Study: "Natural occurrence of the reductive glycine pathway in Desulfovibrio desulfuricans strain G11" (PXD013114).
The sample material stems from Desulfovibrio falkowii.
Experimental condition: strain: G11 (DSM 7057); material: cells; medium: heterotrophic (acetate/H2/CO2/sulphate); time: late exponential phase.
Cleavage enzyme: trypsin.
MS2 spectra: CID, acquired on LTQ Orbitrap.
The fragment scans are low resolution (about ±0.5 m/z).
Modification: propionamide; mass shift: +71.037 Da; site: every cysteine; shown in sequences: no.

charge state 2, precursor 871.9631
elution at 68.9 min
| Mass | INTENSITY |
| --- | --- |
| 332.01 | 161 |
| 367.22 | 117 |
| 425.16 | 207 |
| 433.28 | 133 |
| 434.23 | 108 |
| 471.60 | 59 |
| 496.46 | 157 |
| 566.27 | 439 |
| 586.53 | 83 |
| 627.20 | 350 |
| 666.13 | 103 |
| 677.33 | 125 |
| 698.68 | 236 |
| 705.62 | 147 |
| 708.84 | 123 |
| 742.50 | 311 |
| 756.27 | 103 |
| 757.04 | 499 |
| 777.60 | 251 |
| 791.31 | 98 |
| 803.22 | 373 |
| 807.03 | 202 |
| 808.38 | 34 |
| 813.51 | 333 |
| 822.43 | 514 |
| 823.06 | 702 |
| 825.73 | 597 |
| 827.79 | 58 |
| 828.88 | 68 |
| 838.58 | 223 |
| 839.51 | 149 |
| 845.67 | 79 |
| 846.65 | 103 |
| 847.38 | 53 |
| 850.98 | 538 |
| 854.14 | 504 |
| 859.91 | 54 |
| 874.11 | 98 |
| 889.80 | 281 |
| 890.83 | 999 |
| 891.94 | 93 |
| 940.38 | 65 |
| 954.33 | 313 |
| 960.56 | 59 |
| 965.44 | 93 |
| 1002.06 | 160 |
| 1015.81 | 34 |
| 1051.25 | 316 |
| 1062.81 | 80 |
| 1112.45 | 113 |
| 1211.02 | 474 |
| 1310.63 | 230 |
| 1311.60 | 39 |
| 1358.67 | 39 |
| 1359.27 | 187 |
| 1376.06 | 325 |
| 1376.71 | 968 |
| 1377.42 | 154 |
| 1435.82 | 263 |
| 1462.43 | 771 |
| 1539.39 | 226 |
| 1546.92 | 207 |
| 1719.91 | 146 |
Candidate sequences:
* VPGIGTSCTNPLVTQGK, 0.99
Molecular formula: C74H127N21O25S
Theoretical neutral mass: 1741.9033 Da
Error: +4.8 ppm
Matched intensity: 24%
Peak annotations: 332.01 is y3, 367.22 is b4, 433.28 is y4, 566.27 is y10(2+), 742.50 is y7, 822.43 is y16(2+), 838.58 is y8-H2O, 839.51 is y8-H2O 13C, 940.38 is y9-NH3, 1310.63 is b13, 1311.60 is b13 13C, 1358.67 is y13-H2O, 1376.71 is y13, 1546.92 is y15